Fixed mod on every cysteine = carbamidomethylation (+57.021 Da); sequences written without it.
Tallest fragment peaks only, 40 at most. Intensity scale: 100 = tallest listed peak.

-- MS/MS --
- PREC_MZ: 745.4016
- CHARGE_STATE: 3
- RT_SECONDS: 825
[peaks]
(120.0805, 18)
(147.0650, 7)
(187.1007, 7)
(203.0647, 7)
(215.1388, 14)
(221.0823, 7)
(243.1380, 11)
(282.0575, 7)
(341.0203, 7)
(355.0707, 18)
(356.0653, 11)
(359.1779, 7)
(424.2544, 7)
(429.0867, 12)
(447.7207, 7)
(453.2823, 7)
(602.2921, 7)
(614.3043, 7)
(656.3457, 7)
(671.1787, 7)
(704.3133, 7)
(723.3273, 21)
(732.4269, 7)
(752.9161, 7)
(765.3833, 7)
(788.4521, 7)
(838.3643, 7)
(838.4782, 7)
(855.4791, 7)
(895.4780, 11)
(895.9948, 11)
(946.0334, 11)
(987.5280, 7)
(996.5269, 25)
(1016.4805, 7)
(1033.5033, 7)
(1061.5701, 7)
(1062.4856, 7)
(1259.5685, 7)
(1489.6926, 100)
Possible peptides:
1. IETTDVALENKDNIIHRPR - 90%
Modifications: none
Intensity explained: 19%
Interpreted peaks:
215.14 → a2
243.14 → b2
453.28 → y7²⁺
752.92 → y12²⁺
788.45 → y13²⁺
895.48 → y15²⁺
987.53 → y17-H2O²⁺
996.53 → y17²⁺

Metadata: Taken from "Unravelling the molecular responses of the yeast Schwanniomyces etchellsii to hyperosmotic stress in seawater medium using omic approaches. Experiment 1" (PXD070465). The sample: organism: Schwanniomyces etchellsii; strain: CECT 11406; material: yeast cells. Cleavage enzyme: trypsin. MS instrument: TripleTOF 6600+.